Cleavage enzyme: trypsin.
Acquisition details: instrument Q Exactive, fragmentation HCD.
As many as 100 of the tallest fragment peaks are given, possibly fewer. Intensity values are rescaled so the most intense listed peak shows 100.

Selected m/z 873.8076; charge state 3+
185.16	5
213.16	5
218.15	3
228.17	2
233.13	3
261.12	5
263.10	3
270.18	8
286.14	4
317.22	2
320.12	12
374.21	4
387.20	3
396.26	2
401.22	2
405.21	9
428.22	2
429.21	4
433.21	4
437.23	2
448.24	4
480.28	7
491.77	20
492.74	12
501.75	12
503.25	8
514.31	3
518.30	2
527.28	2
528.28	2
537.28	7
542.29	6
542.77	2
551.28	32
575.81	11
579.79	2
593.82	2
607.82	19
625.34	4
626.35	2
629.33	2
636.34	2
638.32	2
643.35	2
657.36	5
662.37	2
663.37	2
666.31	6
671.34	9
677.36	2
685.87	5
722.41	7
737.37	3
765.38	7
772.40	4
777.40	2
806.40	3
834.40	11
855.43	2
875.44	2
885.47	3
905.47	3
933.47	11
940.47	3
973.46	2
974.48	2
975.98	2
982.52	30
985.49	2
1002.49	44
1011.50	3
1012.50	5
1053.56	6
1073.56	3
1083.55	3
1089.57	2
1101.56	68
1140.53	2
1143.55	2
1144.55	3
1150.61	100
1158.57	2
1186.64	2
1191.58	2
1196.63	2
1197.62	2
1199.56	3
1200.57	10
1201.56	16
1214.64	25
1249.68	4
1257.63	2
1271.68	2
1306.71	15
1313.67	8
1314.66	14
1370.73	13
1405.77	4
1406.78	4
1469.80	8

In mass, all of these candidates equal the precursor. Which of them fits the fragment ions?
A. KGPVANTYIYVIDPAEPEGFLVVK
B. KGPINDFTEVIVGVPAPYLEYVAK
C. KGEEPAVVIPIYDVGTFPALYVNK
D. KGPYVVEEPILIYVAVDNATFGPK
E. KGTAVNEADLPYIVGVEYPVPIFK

B, peptide KGPINDFTEVIVGVPAPYLEYVAK.

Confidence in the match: firm
Fragment annotation: [(218.15, "y2"), (317.22, "y3"), (480.28, "y4"), (722.41, "y6"), (885.47, "y7"), (982.52, "y8"), (491.77, "y8^2"), (1053.56, "y9"), (527.28, "y9^2"), (1150.61, "y10"), (575.81, "y10^2"), (1249.68, "y11"), (1306.71, "y12"), (1405.77, "y13"), (396.26, "b4"), (625.34, "b6"), (772.40, "b7"), (437.23, "b8^2"), (1002.49, "b9"), (501.75, "b9^2"), (1101.56, "b10"), (551.28, "b10^2"), (1214.64, "b11"), (607.82, "b11^2"), (657.36, "b12^2"), (1370.73, "b13"), (685.87, "b13^2"), (1469.80, "b14"), (855.43, "b8-18"), (428.22, "b8-18^2"), (492.74, "b9-18^2"), (1083.55, "b10-18"), (542.77, "b10-17^2"), (1196.63, "b11-18"), (1197.62, "b11-17"), (1073.56, "a10"), (1186.64, "a11"), (185.16, "internal VI-28"), (213.16, "internal VI"), (233.13, "internal PY-28"), (261.12, "internal PY"), (263.10, "internal DF"), (270.18, "internal IVG"), (374.21, "internal PYL"), (429.21, "internal PAPY"), (503.25, "internal PYLE"), (666.31, "internal PYLEY"), (671.34, "internal PAPYLE"), (765.38, "internal PYLEYV"), (1406.78, "y13 iso1")]